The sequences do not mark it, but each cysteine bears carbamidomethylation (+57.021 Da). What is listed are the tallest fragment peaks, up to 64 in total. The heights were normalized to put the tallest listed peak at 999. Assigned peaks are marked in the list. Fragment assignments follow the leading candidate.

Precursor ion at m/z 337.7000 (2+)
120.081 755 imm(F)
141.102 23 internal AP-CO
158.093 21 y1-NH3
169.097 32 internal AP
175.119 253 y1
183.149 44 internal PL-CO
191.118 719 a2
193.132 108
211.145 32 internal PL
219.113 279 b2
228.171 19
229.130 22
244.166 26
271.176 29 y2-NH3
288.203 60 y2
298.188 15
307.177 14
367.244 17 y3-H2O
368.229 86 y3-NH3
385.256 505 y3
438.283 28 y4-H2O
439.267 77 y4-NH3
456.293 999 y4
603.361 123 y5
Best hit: AFAPLR
Match confidence: 0.90
Elemental formula: C32H51N9O7 | Theoretical neutral mass: 673.3911 Da | Share of listed intensity explained: 95% | Observed mass: 673.385 Da | Residues whose order the peaks leave open: none

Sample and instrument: The sample originates from Homo sapiens. Proteins were subjected to digestion with trypsin. Fragment ions were generated by HCD.